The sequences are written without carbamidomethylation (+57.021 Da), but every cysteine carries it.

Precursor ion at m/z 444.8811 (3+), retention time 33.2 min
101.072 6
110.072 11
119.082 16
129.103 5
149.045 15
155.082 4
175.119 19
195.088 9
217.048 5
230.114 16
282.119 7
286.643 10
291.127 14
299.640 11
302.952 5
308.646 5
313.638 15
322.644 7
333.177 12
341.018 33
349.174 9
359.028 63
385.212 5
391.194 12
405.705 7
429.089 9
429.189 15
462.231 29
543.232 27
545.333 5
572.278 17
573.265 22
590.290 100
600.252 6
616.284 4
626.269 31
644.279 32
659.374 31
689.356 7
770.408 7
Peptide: HGSFNTVQASER [99%]
Modified residues: none
Molecular formula: C55H85N19O20
Calculated monoisotopic mass: 1331.6218 Da
Mass error: -0.3 ppm
Explained intensity: 57%
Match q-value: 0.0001
Species: Homo sapiens
Observed mass: 1331.621 Da
Residues the ladder does not order: H1-G2, S10-E11
Assignments:
101.072,imm. Q
110.072,imm. H
175.119,y1+
195.088,b2+
282.119,b3+
286.643,y5-H2O++
313.638,b6-H2O++
322.644,b6++
391.194,y3+
429.189,b4+
462.231,y4+
543.232,b5+
572.278,y5-H2O+
573.265,y5-NH3+
590.290,y5+
616.284,a6+
626.269,b6-H2O+
644.279,b6+
689.356,y6+

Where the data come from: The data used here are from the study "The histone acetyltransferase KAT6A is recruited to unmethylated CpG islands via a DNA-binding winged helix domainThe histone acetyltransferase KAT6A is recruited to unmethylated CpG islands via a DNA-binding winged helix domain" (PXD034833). Taxon: Homo sapiens. Proteins were digested with trypsin. Run on Q Exactive HF, fragmented with HCD.